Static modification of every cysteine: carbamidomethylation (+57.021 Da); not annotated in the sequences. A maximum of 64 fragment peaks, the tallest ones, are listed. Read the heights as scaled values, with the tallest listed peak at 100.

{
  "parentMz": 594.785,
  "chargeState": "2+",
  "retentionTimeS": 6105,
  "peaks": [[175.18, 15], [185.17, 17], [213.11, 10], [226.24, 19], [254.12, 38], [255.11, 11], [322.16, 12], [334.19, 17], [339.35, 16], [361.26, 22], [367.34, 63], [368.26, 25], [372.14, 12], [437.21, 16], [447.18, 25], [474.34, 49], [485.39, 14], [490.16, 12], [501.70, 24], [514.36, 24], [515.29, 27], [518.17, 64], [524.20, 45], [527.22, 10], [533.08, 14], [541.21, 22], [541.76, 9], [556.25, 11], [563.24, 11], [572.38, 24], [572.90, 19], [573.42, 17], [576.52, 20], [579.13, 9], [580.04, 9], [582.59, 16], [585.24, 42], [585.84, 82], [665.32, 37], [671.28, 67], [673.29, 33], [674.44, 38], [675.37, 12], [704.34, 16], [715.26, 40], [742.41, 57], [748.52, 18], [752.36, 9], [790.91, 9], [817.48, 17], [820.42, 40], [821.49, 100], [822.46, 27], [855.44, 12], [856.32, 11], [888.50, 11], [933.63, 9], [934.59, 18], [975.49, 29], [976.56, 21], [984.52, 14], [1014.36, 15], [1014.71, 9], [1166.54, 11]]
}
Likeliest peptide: GEFLAFSDFR
Assignment confidence: 0.99
PTMs: none
Formula: C56H77N13O16
Calculated mass: 1187.5611 Da
Matched intensity: 32%
Cleavages seen: 8 of 9
Protein's organism: Prymnesium parvum
Measured neutral mass: 1187.555 Da
Order not fixed by the main ion series: G1-E2
Peak identities:
175.18,y1
322.16,y2
334.19,b3
437.21,y3
447.18,b4
501.70,y8++
518.17,b5
524.20,y4
585.84,precursor-H2O++
665.32,b6
671.28,y5
742.41,y6
752.36,b7
855.44,y7
1014.36,b9

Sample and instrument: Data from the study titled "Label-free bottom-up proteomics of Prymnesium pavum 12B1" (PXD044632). Organism(s): Prymnesium parvum. Sample conditions: strain: 12B1; material: lyophilized cell pellet; extract: tryptic peptides (urea/SDS lysate). The proteins underwent trypsin digestion. Peptides were fragmented with CID and the spectra were recorded on Orbitrap Fusion. Fragment m/z values are accurate only to about 0.5.